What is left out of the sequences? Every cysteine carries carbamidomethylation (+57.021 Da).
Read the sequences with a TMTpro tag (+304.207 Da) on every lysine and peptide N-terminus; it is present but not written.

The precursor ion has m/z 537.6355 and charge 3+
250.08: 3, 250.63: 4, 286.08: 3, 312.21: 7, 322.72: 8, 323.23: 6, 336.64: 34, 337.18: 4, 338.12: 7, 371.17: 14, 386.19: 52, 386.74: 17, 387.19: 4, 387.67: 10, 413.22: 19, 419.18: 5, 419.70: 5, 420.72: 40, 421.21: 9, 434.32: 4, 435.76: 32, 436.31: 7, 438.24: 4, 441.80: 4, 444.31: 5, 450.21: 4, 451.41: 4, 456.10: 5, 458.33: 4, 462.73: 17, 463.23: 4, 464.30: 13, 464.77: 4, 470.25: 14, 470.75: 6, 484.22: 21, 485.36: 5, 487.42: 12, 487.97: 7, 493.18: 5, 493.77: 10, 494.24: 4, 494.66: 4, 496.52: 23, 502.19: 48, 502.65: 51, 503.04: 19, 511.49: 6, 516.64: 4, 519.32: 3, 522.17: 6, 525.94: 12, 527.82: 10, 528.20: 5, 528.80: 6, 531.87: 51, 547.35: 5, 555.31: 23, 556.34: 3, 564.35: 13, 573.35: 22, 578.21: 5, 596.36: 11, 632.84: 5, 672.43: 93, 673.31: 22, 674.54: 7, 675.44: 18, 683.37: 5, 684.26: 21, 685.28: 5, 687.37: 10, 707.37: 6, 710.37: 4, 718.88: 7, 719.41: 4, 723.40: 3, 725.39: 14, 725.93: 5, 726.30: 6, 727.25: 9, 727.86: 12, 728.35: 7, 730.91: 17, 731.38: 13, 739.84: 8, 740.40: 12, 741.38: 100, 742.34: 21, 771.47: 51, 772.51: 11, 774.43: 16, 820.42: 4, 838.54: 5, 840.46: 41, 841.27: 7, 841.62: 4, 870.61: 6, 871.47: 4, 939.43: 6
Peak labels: 312.21 -> y(2) +HR | 413.22 -> y(3) +T | 484.22 -> y(4) +A | 555.31 -> y(5) +A | 684.26 -> y(6) +E | 741.38 -> y(7) +G | 371.17 -> y(7)²⁺ | 840.46 -> y(8) +V | 420.72 -> y(8)²⁺ | 939.43 -> y(9) +V | 470.25 -> y(9)²⁺ | 419.18 -> b(2) +GG | 573.35 -> b(4) +PG | 672.43 -> b(5) +V | 771.47 -> b(6) +V | 870.61 -> b(7) +V | 435.76 -> b(7)²⁺ | 464.30 -> b(8)²⁺ +G | 564.35 -> b(10)²⁺ +EA | 718.88 -> b(13)²⁺ +ATH | 531.87 -> p-H2O³⁺ | 485.36 -> y(4) 13C | 556.34 -> y(5) 13C | 673.31 -> b(5) 13C | 685.28 -> y(6) 13C | 742.34 -> y(7) 13C | 772.51 -> b(6) 13C | 841.27 -> y(8) 13C | 871.47 -> b(7) 13C
Top hit: GGPGVVVGEAATHR, probability 0.99
Mods: only the fixed ones
Formula: C63[13C]7H116N20[15N]2O21
Monoisotopic mass: 1609.8861 Da
Matched intensity: 50%
Bonds covered: 11 of 13
Protein: Malonyl CoA-acyl carrier protein transacylase (KY5_7335, A0A291QLL4)
Taxon: Streptomyces formicae
Neutral mass: 1609.885 Da

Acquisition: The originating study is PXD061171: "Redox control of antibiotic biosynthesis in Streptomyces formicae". The sample was sourced from Streptomyces formicae. Experimental condition: material: whole-cell biomass; medium: SFM agar; time: 5 days growth. The proteins underwent trypsin digestion. MS2 spectra: CID, acquired on Orbitrap Eclipse. Low-resolution MS/MS; allow 0.5 m/z on fragment masses.